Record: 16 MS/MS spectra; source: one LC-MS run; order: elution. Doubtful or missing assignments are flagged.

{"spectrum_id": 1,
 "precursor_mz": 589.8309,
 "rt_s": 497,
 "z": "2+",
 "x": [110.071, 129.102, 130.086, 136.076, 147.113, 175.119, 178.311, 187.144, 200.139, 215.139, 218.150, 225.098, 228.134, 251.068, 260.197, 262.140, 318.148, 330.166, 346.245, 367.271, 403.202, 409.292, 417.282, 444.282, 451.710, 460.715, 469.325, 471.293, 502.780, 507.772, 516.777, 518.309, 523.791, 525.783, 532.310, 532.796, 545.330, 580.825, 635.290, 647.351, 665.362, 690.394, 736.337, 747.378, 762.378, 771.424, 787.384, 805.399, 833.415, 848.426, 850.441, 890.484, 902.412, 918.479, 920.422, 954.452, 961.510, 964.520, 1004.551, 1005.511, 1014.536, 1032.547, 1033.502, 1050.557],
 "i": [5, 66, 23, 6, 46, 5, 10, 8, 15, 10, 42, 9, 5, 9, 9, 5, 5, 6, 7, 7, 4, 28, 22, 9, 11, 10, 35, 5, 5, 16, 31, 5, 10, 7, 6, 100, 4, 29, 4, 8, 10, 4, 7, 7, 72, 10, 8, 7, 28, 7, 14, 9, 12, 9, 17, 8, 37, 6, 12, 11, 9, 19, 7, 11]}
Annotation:
y1	147.113
y2	218.150
y3	346.245
y4	417.282
y5	532.310
y8	964.520
b2	215.139
b4	518.309
b5	647.351
b6	762.378
b7	833.415
b8	961.510
b9	1032.547
b9^2	516.777
y1-H2O	129.102
y1-NH3	130.086
y2-H2O	200.139
b9-H2O	1014.536
b9-H2O^2	507.772
a2	187.144
a9	1004.551
prec-H2O^2	580.825
Call: LTFREN(+0.98)AKAK (confident, 99%)
Modifications: deamidation on N6
Elemental formula: C52H87N15O16
Intensity explained: 52%
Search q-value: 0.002
Neutral mass: 1177.647 Da

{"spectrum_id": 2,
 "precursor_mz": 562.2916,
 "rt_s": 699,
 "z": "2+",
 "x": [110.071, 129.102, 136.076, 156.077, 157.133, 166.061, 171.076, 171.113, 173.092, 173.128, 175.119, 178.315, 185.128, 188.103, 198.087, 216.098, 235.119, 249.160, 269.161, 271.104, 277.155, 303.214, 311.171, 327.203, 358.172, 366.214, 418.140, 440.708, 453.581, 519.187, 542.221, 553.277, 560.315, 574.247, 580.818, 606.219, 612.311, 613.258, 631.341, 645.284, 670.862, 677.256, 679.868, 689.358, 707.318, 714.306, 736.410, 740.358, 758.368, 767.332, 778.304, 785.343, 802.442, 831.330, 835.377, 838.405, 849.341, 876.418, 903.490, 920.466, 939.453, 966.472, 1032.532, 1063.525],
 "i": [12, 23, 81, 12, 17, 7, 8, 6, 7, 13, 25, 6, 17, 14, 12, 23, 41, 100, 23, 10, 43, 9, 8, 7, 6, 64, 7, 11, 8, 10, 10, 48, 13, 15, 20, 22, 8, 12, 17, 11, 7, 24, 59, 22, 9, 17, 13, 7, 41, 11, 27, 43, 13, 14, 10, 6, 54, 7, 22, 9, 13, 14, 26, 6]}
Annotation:
y2	269.161
y3	366.214
y7	838.405
y8	939.453
b2	185.128
b7	758.368
b7-H2O	740.358
a2	157.133
H immonium	110.071
Call: LATDKNDPHL (possible, 55%)
Neutral mass: 1122.569 Da

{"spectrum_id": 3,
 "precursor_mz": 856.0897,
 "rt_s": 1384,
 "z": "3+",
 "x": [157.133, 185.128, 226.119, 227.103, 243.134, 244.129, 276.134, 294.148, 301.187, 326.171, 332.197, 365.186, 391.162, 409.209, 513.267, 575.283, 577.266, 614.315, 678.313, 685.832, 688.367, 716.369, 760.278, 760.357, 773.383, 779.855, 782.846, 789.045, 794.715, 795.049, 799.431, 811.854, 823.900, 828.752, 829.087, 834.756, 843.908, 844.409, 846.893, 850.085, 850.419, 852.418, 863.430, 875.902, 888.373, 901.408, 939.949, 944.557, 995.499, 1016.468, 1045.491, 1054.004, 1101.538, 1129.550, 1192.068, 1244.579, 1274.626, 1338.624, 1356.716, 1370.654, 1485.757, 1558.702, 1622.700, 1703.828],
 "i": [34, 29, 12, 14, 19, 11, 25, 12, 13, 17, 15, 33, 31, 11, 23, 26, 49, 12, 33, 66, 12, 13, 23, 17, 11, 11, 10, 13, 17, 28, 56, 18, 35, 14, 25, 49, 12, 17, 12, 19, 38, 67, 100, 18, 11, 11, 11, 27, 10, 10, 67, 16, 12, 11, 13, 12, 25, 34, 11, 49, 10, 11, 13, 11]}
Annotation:
y2	294.148
y3	365.186
y5	577.266
y6	678.313
y8	863.430
y14	1622.700
y14^2	811.854
y15^2	875.902
y16^2	939.949
y18^2	1054.004
y20^3	794.715
b2	185.128
b3	332.197
b5	575.283
b6	688.367
b8	944.557
b12	1356.716
b13	1485.757
b14	1703.828
b14^2	852.418
b17^2	995.499
b19^2	1101.538
y3-CH4SO	301.187
y5-CH4SO	513.267
y6-CH4SO	614.315
y14-CH4SO	1558.702
y14-CH4SO^2	779.855
y18-NH3^2	1045.491
b7-NH3	799.431
b14-NH3^2	843.908
a2	157.133
prec-CH4SO^3	834.756
prec-H2O^3	850.085
prec-NH3^3	850.419
int FQ	276.134
int FQD	391.162
int PAEDEW(+31.99)	760.278
y20^3 iso1	795.049
b14-NH3^2 iso1	844.409
Call: ALFQDIKKPAEDEW(+31.99)GKTPDAM(+15.99)K (probable, 90%)
Modifications: dioxidation on W14 and oxidation on M21
Elemental formula: C113H176N28O38S
Intensity explained: 68%
Neutral mass: 2565.247 Da

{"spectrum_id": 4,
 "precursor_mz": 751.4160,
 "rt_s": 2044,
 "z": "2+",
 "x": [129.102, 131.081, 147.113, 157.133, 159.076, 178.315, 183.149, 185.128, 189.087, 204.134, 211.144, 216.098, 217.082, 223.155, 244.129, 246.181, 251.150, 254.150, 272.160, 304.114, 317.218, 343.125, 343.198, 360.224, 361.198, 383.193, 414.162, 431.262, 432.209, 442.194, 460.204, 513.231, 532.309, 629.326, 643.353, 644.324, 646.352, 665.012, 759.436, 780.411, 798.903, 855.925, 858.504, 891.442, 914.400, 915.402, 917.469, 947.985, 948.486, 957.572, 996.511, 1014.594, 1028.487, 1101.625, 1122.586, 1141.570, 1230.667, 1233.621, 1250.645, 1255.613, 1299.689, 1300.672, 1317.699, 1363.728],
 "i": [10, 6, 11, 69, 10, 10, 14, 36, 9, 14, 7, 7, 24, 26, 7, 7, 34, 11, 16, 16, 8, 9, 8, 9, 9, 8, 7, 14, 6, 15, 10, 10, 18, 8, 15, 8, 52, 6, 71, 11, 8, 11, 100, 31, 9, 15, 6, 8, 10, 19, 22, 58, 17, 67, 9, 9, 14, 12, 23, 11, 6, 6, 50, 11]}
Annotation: no ion series assigned
Call: not identified
Neutral mass: 1500.817 Da

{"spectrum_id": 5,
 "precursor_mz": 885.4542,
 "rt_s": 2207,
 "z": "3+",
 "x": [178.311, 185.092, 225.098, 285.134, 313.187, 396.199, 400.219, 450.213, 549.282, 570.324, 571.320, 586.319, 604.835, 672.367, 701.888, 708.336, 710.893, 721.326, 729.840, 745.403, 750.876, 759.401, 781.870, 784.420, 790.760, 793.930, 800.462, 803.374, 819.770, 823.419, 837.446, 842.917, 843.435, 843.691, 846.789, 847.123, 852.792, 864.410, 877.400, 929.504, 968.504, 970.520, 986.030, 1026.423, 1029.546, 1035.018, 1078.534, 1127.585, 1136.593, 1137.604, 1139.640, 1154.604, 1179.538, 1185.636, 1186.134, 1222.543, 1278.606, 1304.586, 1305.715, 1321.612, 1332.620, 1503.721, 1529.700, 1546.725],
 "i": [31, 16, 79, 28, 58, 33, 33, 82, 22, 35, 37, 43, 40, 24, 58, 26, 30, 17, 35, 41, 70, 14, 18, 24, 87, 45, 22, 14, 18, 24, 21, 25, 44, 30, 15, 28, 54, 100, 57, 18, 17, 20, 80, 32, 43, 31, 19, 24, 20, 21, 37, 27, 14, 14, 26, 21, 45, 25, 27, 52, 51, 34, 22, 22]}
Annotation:
y5	571.320
y6	672.367
y7	800.462
y8	929.504
y10	1139.640
y10^2	570.324
y13^2	750.876
y15^2	842.917
y19^2	1035.018
y20^2	1078.534
y23^3	823.419
b6	586.319
b10	970.520
b12	1154.604
y11-H3PO4^2	604.835
y12-H3PO4	1305.715
y13-H3PO4^2	701.888
y14-H3PO4^2	745.403
y15-H3PO4^2	793.930
y16-H3PO4^2	837.446
y19-H3PO4^2	986.030
y20-H3PO4^2	1029.546
y23-H3PO4^2	1185.636
b12-H2O	1136.593
prec-H3PO4^3	852.792
int PSK	313.187
int SPSK	400.219
b12-H2O iso1	1137.604
y23-H3PO4^2 iso1	1186.134
Call: VSPSKSPSLSPSPPS(+79.97)PLEKTPLGER (confident, 98%)
Modifications: phosphorylation on S15
Elemental formula: C113H189N30O41P
Intensity explained: 46%
Neutral mass: 2653.341 Da

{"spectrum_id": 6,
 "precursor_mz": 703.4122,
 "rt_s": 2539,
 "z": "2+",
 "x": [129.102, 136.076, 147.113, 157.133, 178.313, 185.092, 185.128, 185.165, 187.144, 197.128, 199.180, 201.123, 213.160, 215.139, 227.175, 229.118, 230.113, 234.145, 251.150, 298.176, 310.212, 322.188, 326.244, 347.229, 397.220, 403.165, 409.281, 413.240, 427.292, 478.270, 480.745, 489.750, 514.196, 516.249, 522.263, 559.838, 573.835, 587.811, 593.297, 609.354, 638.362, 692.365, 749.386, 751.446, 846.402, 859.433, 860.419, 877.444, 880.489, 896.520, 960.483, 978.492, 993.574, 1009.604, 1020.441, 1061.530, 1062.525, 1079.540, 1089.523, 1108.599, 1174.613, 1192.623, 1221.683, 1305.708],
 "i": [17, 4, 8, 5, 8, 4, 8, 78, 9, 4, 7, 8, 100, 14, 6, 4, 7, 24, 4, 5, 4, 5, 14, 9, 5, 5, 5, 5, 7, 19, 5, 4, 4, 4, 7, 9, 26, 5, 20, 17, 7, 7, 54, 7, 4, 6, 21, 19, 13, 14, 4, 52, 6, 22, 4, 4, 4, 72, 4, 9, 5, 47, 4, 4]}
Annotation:
y1	147.113
y5	638.362
y6	751.446
y7	880.489
y8	993.574
y9	1108.599
y10	1221.683
b2	185.128
b4	413.240
y1-H2O	129.102
a2	157.133
Y immonium	136.076
Call: LALDIEIATYRK (probable, 85%)
Modifications: none
Elemental formula: C64H108N16O19
Intensity explained: 10%
Neutral mass: 1404.810 Da

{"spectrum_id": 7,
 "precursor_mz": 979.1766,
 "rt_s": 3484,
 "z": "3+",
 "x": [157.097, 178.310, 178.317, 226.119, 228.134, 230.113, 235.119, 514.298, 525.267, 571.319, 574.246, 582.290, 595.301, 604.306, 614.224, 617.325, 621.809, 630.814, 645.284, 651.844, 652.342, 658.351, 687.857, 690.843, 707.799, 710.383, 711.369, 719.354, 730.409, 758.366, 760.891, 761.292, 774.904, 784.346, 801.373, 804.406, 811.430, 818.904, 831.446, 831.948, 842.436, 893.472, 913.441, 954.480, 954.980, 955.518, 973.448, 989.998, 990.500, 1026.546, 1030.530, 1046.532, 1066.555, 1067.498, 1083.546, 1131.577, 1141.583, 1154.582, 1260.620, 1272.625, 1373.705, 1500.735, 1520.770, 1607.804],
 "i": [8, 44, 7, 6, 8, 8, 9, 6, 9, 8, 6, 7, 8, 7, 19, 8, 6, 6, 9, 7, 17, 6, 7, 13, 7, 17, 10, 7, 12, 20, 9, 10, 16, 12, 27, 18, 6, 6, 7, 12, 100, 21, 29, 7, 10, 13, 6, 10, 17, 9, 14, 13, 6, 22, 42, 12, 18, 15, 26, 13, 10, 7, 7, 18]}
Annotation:
y5	514.298
y6	571.319
y7	658.351
y9	842.436
y10	955.518
y12	1141.583
y13	1272.625
y15	1500.735
b6	652.342
b11^2	604.306
b14^2	774.904
b15^2	831.446
b17^2	954.480
b18^2	989.998
b19^2	1046.532
b11-H2O^2	595.301
b12-H2O^2	651.844
int GPA	226.119
b15^2 iso1	831.948
b17^2 iso1	954.980
b18^2 iso1	990.500
Call: KEHGSLPQQTTLLDLMDALPSSGPAAQK isolated at M+2 (probable, 90%)
Modifications: none
Elemental formula: C126H209N35O43S
Intensity explained: 35%
Neutral mass: 2934.508 Da (M+2 peak)

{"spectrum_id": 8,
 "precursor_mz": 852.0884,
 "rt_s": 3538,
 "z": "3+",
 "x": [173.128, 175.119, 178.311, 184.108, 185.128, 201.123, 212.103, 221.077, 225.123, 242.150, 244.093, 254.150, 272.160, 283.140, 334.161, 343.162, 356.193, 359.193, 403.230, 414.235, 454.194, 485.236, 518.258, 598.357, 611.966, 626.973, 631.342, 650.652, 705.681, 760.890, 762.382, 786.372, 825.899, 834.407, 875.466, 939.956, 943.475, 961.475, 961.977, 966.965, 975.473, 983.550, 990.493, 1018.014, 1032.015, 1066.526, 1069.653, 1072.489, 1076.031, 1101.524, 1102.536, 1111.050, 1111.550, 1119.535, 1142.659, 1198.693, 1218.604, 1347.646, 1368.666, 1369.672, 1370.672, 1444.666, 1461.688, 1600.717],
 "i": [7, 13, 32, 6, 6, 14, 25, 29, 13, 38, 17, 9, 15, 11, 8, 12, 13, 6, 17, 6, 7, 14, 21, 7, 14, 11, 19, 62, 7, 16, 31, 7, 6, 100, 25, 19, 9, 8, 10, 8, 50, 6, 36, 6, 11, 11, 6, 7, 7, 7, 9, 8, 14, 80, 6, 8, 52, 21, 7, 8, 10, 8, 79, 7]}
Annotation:
y2	221.077
y3	334.161
b4	414.235
b6	598.357
b10	983.550
b15^2	760.890
b16^2	834.407
b18^2	939.956
b19^2	975.473
b20^2	1032.015
b22^2	1111.050
b16-NH3^2	825.899
b19-NH3^2	966.965
b21-H2O^2	1066.526
b22-NH3^2	1102.536
int AVA	242.150
int ALS-H2O	254.150
int ALS	272.160
int PNA	283.140
int NAVA	356.193
int SALS	359.193
b22^2 iso1	1111.550
Call: KVADALTNAVAHVDDM(+15.99)PNALSALSD (probable, 90%)
Modifications: oxidation on M16
Elemental formula: C107H176N30O40S
Intensity explained: 35%
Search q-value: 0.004
Neutral mass: 2553.243 Da

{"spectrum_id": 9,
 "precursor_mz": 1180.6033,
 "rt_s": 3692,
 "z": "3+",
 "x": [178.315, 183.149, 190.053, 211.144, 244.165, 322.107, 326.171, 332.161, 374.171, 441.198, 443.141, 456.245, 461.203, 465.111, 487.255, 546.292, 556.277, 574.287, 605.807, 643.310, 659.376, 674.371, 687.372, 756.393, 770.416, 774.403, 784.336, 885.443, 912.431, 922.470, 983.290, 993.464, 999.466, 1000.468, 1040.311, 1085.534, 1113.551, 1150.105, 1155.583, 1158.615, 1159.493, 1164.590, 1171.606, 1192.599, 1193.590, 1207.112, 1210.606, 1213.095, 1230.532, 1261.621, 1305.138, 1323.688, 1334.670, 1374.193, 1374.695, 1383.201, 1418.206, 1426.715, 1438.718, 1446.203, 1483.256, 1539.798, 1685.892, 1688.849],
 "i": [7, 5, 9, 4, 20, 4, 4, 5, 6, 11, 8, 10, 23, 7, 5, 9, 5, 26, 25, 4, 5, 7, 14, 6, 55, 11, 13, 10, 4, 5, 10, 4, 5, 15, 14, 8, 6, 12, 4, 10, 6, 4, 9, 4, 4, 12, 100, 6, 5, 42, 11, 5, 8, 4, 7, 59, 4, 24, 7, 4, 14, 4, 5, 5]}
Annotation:
y2	244.165
y4	456.245
y11	1164.590
y23^2	1207.112
y26^2	1334.670
y27^2	1383.201
y28^2	1426.715
y29^2	1483.256
y30^2	1539.798
b3	332.161
b4	461.203
b5	574.287
b6	687.372
b7	774.403
y27-H2O^2	1374.193
y27-NH3^2	1374.695
y28-NH3^2	1418.206
b5-H2O	556.277
b7-H2O	756.393
a5	546.292
a6	659.376
int IPD	326.171
int PFE	374.171
int PFEI	487.255
Call: SPFEIISPPASPPEMVGQRVPSAPGQESPIPDPK isolated at M+1 (probable, 90%)
Modifications: none
Elemental formula: C158H248N40O50S
Intensity explained: 37%
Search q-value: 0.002
Neutral mass: 3538.788 Da (M+1 peak)

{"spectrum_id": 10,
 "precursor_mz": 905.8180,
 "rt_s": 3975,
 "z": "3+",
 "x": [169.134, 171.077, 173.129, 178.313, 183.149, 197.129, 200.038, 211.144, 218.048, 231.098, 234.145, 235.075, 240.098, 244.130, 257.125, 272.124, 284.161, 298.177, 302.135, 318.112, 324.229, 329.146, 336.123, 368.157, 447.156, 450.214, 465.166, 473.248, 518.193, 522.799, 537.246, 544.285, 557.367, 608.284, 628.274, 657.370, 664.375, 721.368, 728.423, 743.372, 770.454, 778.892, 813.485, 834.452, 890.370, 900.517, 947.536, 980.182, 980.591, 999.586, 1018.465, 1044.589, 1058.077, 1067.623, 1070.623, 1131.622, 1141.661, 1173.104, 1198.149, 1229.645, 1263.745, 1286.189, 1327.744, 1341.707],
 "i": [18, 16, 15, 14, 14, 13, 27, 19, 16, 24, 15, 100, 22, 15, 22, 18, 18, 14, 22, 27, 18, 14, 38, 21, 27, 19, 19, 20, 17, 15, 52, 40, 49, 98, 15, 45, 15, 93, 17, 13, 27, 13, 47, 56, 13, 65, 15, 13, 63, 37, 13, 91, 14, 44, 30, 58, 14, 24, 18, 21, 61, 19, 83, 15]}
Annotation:
y2	234.145
y5	557.367
y8	813.485
y9	900.517
y10	999.586
y11	1070.623
y12	1141.661
b14-NH3^2	743.372
b15-NH3^2	778.892
a2	173.129
Call: TVC(+57.02)DAAEKGVRTLTAAAVSGAQPILSK isolated at M+1 (probable, 90%)
Modifications: carbamidomethylation on C3
Elemental formula: C115H200N34O39S
Intensity explained: 15%
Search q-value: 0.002
Neutral mass: 2714.432 Da (M+1 peak)

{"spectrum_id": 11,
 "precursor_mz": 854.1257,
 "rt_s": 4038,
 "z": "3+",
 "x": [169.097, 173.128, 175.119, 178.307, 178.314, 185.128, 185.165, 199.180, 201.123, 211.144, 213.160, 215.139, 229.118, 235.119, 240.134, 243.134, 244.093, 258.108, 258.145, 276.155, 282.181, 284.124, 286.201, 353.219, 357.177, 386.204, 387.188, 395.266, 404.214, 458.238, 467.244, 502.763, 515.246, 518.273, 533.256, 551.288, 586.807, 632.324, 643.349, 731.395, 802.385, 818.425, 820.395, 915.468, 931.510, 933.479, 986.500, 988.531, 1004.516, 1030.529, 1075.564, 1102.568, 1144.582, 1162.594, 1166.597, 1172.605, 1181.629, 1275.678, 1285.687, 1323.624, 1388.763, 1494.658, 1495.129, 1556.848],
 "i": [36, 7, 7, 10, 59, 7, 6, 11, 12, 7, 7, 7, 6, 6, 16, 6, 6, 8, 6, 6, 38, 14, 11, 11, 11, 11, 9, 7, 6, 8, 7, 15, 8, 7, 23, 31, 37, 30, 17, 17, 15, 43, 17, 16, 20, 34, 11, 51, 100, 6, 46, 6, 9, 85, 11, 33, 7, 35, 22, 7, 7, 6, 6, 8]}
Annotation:
y2	276.155
y3	404.214
y4	533.256
y6	731.395
y7	818.425
y8	931.510
y9	988.531
y10	1075.564
y11	1162.594
y12	1275.678
y13	1388.763
y15	1556.848
b5	518.273
b8	820.395
b9	933.479
b9^2	467.244
b10	1004.516
b10^2	502.763
b11^2	551.288
b12	1172.605
b12^2	586.807
b13	1285.687
b13^2	643.349
y2-H2O	258.145
y3-H2O	386.204
y3-NH3	387.188
y4-H2O	515.246
y11-H2O	1144.582
b8-H2O	802.385
b9-H2O	915.468
b9-H2O^2	458.238
b10-H2O	986.500
a3	240.134
int AP	169.097
int IS-CO	173.128
int IA	185.128
int IS	201.123
int TI	215.139
int VE	229.118
int EQ	258.108
int IAP	282.181
int IAPA	353.219
int VEQ	357.177
int PALI	395.266
Call: AVD(-18.01)HINSTIAPALISSGLSVVEQEK (likely, 75%)
Neutral mass: 2559.355 Da

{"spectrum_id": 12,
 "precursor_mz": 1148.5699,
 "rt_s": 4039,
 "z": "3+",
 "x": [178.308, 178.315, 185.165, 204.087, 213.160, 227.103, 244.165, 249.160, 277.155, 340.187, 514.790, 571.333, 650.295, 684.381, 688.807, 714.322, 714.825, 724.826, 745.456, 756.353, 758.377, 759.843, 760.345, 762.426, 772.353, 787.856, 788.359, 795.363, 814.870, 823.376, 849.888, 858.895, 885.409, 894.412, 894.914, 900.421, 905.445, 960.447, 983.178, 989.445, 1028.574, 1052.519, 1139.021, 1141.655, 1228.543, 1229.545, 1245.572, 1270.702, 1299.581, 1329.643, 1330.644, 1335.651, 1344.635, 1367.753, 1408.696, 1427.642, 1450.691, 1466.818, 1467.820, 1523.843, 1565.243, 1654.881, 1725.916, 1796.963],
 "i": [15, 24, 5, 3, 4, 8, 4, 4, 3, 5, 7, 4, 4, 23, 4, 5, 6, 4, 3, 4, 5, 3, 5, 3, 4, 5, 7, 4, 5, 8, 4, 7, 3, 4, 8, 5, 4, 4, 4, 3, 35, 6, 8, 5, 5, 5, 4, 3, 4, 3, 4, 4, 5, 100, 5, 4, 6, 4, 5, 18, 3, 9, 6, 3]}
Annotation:
y6	745.456
y9	1028.574
y9^2	514.790
y10	1141.655
y10^2	571.333
y11	1270.702
y12	1367.753
y12^2	684.381
y13	1466.818
y14	1523.843
y14^2	762.426
y15	1654.881
y16	1725.916
y17	1796.963
b6	756.353
b11	1228.543
b12	1299.581
b12^2	650.295
b13	1427.642
b13^2	714.322
b14^2	787.856
b15^2	823.376
b16^2	858.895
b17^2	894.412
b16-H2O^2	849.888
b17-H2O^2	885.409
int LV-CO	185.165
int LV	213.160
int PE	227.103
int PEI	340.187
b13^2 iso1	714.825
b14^2 iso1	788.359
b17^2 iso1	894.914
b11 iso1	1229.545
y13 iso1	1467.820
Call: TPHC(+57.02)FLTDQGAAQFAAAMGVPEIPGEKLVTER isolated at M+2 (probable, 90%)
Modifications: carbamidomethylation on C4
Elemental formula: C151H237N41O47S2
Intensity explained: 68%
Neutral mass: 3442.688 Da (M+2 peak)

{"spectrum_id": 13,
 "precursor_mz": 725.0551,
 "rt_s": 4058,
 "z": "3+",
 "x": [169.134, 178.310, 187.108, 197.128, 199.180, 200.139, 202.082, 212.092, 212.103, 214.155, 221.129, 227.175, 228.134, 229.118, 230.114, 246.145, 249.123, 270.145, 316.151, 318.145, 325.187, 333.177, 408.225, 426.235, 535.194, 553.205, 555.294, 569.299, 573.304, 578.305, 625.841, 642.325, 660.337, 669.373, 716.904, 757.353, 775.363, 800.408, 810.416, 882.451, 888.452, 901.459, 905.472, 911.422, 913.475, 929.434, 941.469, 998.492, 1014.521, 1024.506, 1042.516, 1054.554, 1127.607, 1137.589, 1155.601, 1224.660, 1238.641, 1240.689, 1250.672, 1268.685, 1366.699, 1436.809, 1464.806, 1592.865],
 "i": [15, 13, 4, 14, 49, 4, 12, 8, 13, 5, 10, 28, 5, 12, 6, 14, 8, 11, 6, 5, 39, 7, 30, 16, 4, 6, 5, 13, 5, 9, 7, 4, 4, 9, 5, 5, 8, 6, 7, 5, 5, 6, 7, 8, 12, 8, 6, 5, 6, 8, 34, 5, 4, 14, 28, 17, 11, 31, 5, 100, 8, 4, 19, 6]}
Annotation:
y2	246.145
y3	333.177
y8	905.472
b2	227.175
b8	941.469
b9	1054.554
b10	1155.601
b10^2	578.305
b11	1268.685
b13	1464.806
b14	1592.865
y2-H2O	228.134
y2-NH3	229.118
y3-NH3	316.151
y8-NH3	888.452
b10-H2O	1137.589
b10-H2O^2	569.299
b11-H2O	1250.672
b11-H2O^2	625.841
a2	199.180
a8	913.475
a10	1127.607
a11	1240.689
a13	1436.809
int PV-CO	169.134
int PV	197.128
int SN	202.082
int QT-H2O	212.103
int TF-CO	221.129
int QT	230.114
int TF	249.123
int PVQ	325.187
int PVQT	426.235
int PVQTF	573.304
int PVQTFS	660.337
Call: LLEGEENRITIPVQTFSNL (confident, 99%)
Modifications: none
Elemental formula: C96H157N25O32
Intensity explained: 68%
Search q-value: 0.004
Neutral mass: 2172.143 Da

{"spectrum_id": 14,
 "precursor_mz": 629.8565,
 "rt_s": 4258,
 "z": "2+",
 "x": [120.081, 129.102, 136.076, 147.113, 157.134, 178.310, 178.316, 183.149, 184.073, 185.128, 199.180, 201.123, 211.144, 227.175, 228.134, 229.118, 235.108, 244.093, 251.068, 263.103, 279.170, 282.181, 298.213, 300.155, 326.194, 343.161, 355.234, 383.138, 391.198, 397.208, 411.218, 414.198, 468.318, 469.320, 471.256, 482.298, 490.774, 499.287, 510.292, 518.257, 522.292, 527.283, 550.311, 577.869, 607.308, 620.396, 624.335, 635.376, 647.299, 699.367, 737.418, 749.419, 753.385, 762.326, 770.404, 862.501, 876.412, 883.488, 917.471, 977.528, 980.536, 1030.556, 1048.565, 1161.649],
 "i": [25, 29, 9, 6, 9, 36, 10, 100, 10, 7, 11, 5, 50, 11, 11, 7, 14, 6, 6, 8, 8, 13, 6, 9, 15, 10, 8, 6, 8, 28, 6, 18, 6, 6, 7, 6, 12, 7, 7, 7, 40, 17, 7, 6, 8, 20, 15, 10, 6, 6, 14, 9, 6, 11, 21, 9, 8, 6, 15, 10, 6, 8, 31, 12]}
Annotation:
y2	279.170
y4	522.292
y5	635.376
y6	749.419
y7	862.501
y8	977.528
y9	1048.565
y10	1161.649
b2	211.144
b3	282.181
b4	397.208
b5	510.292
b6	624.335
b7	737.418
b9	980.536
b9^2	490.774
y9-H2O	1030.556
b6-NH3	607.308
a2	183.149
a5	482.298
int LA-CO	157.134
int LA	185.128
int DL-CO	201.123
int LN	228.134
int DL	229.118
int DF-CO	235.108
int DF	263.103
int LAD	300.155
int DLN	343.161
int KDF	391.198
int ADLN	414.198
int NIKD	471.256
F immonium	120.081
Call: PLADLNIKDFL (confident, 99%)
Modifications: none
Elemental formula: C59H95N13O17
Intensity explained: 62%
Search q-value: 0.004
Neutral mass: 1257.698 Da

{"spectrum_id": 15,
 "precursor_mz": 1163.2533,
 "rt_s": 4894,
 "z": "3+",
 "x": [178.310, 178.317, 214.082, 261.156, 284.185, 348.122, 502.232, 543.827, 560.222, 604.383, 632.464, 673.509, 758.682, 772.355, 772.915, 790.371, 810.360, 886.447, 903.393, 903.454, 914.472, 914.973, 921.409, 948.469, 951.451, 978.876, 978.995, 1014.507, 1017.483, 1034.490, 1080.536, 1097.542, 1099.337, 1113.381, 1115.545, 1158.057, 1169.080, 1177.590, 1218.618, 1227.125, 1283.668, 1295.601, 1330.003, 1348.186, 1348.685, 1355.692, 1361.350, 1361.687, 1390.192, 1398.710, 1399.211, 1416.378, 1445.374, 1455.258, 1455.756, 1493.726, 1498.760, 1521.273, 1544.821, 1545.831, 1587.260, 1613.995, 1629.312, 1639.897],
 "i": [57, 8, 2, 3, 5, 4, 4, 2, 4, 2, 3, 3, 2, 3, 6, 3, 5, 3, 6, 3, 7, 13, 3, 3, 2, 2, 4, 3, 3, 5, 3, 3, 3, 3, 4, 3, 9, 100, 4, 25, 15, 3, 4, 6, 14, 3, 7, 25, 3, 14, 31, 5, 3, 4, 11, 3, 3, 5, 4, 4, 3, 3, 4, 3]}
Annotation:
y7	948.469
y12	1544.821
y12^2	772.915
y15^2	914.472
y16^2	978.995
y17^2	1014.507
y20^2	1177.590
y21^2	1227.125
y22^2	1283.668
y23^2	1348.186
y24^2	1398.710
y25^2	1455.258
b8	921.409
b9	1034.490
y20-NH3^2	1169.080
y21-NH3^2	1218.618
y24-NH3^2	1390.192
b5-H2O	560.222
b8-H2O	903.393
b10-H2O	1115.545
int MSE	348.122
y15^2 iso1	914.973
y23^2 iso1	1348.685
y24^2 iso1	1399.211
y25^2 iso1	1455.756
y12 iso1	1545.831
Call: VMSEMLTELVPTQAEPADLELLQELNRTC(+57.02)R isolated at M+1 (probable, 90%)
Modifications: carbamidomethylation on C29
Elemental formula: C147H248N40O51S3
Intensity explained: 60%
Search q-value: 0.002
Neutral mass: 3486.738 Da (M+1 peak)

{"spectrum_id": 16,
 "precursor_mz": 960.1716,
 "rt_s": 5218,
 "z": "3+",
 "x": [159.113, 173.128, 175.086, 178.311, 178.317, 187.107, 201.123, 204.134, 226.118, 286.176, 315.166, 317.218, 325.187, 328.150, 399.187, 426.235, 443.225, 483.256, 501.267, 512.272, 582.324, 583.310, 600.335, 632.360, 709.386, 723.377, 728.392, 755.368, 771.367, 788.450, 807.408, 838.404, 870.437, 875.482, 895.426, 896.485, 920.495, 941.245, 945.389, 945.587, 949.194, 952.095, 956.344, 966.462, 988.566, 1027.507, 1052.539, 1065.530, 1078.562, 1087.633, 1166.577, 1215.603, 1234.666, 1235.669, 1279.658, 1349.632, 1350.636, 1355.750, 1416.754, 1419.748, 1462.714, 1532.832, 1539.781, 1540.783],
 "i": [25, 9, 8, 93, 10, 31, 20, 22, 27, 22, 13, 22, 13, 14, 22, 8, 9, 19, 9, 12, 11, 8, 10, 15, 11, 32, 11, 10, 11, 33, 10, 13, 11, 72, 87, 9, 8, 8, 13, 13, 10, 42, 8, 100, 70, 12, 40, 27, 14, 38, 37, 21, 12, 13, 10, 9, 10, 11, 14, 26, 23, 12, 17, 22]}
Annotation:
y2	204.134
y3	317.218
y3^2	159.113
y6	632.360
y8	788.450
y9	875.482
y10	988.566
y11	1087.633
y12	1234.666
y14	1419.748
y15	1532.832
b2	187.107
b3	286.176
b6	501.267
b7	600.335
b8	728.392
y14-CH4SO	1355.750
b5-H2O	426.235
b6-H2O	483.256
b7-H2O	582.324
b10-H2O	896.485
b22-NH3^2	1065.530
int VQS	315.166
y12 iso1	1235.669
Call: SVVTGGVQSVMGSRLGQM(+15.99)VLSGVDTVLGK isolated at M+1 (possible, 50%) or SVVTGGVQSVMGSRLGQ(+0.98)M(+15.99)VLSGVDTVLGK (unlikely, 30%) or SVVTGGVQ(+0.98)SVMGSRLGQM(+15.99)VLSGVDTVLGK (unlikely, 5%)
Neutral mass: 2877.493 Da (M+1 peak)

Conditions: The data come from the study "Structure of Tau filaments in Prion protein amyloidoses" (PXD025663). The sample originates from Homo sapiens. The digestion used trypsin. Data were collected with HCD fragmentation on Orbitrap Fusion Lumos.